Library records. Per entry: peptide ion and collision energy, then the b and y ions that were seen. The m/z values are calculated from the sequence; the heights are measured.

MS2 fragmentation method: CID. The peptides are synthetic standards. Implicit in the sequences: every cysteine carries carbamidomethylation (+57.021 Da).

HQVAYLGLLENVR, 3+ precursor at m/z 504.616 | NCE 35
175.119	3	y1
183.100	1	b3++
218.619	1	b4++
259.140	1	y4++
266.125	1	b2
274.187	7	y2
300.150	1	b5++
315.682	21	y5++
356.692	11	b6++
365.193	1	b3
372.224	10	y6++
385.203	15	b7++
388.230	22	y3
400.735	13	y7++
436.230	2	b4
441.745	100	b8++
457.277	4	y8++
498.287	1	b9++
517.273	87	y4
538.809	1	y9++
562.809	28	b10++
574.327	1	y10++
599.294	14	b5
619.830	6	b11++
623.861	1	y11++
630.357	53	y5
669.364	18	b12++
687.891	1	y12++
712.378	13	b6
743.441	4	y6
769.399	37	b7
800.462	12	y7
882.483	50	b8
913.547	1	y8
995.567	1	b9
1076.610	1	y9
1124.610	1	b10
1238.653	1	b11

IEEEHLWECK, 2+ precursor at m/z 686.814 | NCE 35
243.134	14	b2
307.143	46	y2
368.178	1	y5++
372.177	7	b3
436.186	25	y3
469.224	5	b7++
501.219	9	b4
501.229	9	y7++
565.750	40	y8++
613.761	2	b9++
622.265	100	y4
630.272	52	y9++
638.278	43	b5
735.349	50	y5
751.362	66	b6
872.408	54	y6
937.441	38	b7
1001.451	29	y7
1066.484	81	b8
1130.494	41	y8
1226.515	20	b9
1259.536	5	y9

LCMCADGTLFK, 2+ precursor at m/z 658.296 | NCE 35
274.122	28	b2
283.171	1	y5++
294.181	7	y2
405.162	7	b3
407.265	6	y3
456.218	3	y8++
508.313	3	y4
521.738	3	y9++
565.193	20	b4
565.334	20	y5
601.754	34	y10++
636.230	8	b5
680.361	14	y6
751.257	30	b6
751.398	30	y7
808.279	1	b7
909.326	5	b8
911.429	39	y8
1022.410	4	b9
1042.470	100	y9
1169.479	5	b10
1202.500	2	y10

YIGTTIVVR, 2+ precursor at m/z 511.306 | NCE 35
175.119	1	y1
243.674	1	y4++
277.155	48	b2
294.197	1	y5++
334.176	4	b3
373.232	9	y7++
373.256	9	y3
435.224	9	b4
486.340	10	y4
536.271	3	b5
587.388	17	y5
649.356	3	b6
688.435	6	y6
745.457	100	y7
748.424	2	b7
847.492	2	b8
858.541	3	y8